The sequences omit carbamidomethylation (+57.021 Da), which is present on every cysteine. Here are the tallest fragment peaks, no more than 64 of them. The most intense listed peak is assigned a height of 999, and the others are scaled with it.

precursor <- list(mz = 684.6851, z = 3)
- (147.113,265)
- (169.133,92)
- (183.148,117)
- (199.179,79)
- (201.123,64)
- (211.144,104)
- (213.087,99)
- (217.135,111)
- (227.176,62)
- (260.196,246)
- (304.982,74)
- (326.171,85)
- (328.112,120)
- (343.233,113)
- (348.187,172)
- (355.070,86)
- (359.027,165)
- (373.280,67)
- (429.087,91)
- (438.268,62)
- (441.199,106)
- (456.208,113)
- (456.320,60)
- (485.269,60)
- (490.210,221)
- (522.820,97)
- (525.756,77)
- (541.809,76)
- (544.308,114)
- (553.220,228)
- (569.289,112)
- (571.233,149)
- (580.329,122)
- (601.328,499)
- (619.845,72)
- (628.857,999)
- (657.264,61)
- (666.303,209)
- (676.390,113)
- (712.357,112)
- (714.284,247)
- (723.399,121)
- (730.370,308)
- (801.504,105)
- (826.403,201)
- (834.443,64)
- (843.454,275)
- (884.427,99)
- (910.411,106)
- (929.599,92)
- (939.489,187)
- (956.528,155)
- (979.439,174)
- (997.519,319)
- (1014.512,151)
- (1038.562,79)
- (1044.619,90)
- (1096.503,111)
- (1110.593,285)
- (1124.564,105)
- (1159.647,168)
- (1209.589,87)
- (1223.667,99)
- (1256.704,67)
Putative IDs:
  VHDSSMGPVSVLLEGPVGSGK [99%]
PTMs: none; Calculated mass: 2051.0357 Da; Error: -1.1 ppm; Bond coverage: 10 of 20; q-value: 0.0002; Measured neutral mass: 2051.033 Da
Labelled peaks:
| m/z | ion |
|---|---|
| 147.113 | y1 |
| 348.187 | y4 |
| 544.308 | y6 |
| 601.328 | y7 |
| 657.264 | b6 |
| 712.357 | y8-H2O |
| 714.284 | b7 |
| 730.370 | y8 |
| 843.454 | y9 |
| 910.411 | b9 |
| 1096.503 | b11 |
| 1209.589 | b12 |

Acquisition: Protease: trypsin. Fragmentation by HCD; spectra measured on Q Exactive HF-X.